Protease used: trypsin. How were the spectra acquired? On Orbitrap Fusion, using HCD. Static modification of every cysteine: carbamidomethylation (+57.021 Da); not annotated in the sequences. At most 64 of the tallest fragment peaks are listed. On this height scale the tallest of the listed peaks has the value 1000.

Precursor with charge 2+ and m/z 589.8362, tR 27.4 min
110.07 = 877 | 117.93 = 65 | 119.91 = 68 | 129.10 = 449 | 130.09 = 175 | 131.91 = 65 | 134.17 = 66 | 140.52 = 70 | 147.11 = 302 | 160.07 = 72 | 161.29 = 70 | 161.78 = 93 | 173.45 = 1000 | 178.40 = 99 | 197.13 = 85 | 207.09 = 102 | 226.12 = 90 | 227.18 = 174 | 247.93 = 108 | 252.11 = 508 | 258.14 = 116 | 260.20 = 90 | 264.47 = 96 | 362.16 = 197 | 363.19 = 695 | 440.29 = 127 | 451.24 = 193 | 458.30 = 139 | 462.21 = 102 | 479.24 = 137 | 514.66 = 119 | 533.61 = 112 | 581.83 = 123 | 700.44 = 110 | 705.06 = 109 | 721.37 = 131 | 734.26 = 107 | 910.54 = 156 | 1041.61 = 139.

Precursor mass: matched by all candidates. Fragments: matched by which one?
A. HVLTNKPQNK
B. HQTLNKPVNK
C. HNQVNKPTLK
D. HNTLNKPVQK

HNQVNKPTLK, choice C. In terms of matched b and y ions, the counts are 2 for A, 2 for B, 8 for C and 3 for D.

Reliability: very strong, 99%
Annotated peaks: 110.07 Imm-H, 129.10 y1-H2O, 130.09 y1-NH3, 147.11 y1, 252.11 b2, 260.20 y2, 362.16 b3-H2O, 440.29 y4-H2O, 451.24 b8-H2O 2+, 458.30 y4, 462.21 b4-NH3, 479.24 b4, 700.44 y6, 721.37 b6, 910.54 y8-NH3, 1041.61 y9